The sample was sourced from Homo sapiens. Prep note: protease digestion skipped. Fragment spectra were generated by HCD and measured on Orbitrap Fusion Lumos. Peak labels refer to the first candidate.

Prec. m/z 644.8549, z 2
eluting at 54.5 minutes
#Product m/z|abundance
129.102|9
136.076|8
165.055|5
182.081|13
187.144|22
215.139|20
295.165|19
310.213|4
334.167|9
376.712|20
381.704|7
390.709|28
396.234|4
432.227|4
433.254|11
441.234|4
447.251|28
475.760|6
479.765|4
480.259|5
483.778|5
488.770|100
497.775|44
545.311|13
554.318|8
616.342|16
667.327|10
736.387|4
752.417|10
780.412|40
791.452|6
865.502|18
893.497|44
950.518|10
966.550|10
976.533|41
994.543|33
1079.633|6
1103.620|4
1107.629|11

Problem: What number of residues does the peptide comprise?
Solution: 11 residues.

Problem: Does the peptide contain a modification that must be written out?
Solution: No.

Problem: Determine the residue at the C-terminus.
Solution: Y (tyrosine).

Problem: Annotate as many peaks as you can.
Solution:
182.08,y_1 +Y
295.17,y_2 +L
1103.62,y_9
616.34,y_10(2+) +Q
667.33,b_6
334.17,b_6(2+)
780.41,b_7 +I
390.71,b_7(2+)
893.50,b_8 +I
447.25,b_8(2+)
994.54,b_9 +T
497.78,b_9(2+)
1107.63,b_10 +L
554.32,b_10(2+)
381.70,b_7-18(2+)
976.53,b_9-18
488.77,b_9-18(2+)
545.31,b_10-18(2+)
752.42,a_7
865.50,a_8
966.55,a_9
1079.63,a_10
187.14,TI-28 internal
215.14,TI internal
136.08,Y immonium

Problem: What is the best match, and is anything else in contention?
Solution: {"GQHRSTIITLY": "high"}

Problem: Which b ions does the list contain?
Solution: b6, b7, b8, b9 and b10.

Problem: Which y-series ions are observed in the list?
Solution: y1, y2, y9 and y10.